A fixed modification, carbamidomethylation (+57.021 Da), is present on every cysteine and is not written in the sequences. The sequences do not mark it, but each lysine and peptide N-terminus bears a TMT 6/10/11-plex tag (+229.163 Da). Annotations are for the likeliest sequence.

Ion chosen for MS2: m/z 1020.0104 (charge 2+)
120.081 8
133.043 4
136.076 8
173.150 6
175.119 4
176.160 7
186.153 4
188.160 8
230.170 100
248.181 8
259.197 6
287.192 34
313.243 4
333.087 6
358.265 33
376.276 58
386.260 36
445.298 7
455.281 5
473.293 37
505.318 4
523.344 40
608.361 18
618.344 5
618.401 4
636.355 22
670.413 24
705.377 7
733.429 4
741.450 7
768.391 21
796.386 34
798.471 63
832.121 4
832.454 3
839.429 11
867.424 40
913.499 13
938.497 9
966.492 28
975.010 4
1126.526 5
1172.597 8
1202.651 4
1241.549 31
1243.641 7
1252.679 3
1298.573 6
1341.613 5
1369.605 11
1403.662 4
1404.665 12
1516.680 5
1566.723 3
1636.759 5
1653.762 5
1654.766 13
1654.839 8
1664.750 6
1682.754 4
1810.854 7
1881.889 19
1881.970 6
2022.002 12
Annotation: y1 +K at 376.276, y2 +F at 523.344, y3 +F at 670.413, y4 +A at 741.450, y5 +G at 798.471, y6 +D at 913.499, y8 +VC at 1172.597, y9 +A at 1243.641, y10 +C at 1403.662, y11 +Y at 1566.723, y12 +S at 1653.762, b1 +G at 287.192, b2 +V at 386.260, b3 +S at 473.293, b4 +Y at 636.355, b5 +C at 796.386, b6 +A at 867.424, b7 +V at 966.492, b8 +C at 1126.526, b9 +D at 1241.549, b10 +G at 1298.573, b11 +A at 1369.605, b12 +F at 1516.680, b3-H2O at 455.281, b4-H2O at 618.344, a1 at 259.197, a2 at 358.265, a3 at 445.298, a4 at 608.361, a5 at 768.391, a6 at 839.429, a7 at 938.497, a11 at 1341.613, internal-CDG at 333.087, immonium F at 120.081, immonium C(cam) at 133.043, immonium Y at 136.076, whole tag at 230.170
Interpretation: GVSYCAVCDGAFFK [secure]
Modifications: only the fixed ones | Calculated mass: 2038.0058 Da | Share of listed intensity explained: 82% | Bond coverage: 13 of 13 | From protein: Thioredoxin reductase (trxB, P66010) | Protein positions: 130-143 | Precursor neutral mass: 2038.006 Da | Residues whose order the peaks leave open: none

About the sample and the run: Species sampled: Staphylococcus aureus. The sample: tmt mix: ticagrelor doses and temperatures (2D thermal proteome profiling). Digestion was done with trypsin. The instrument in this experiment was Q Exactive.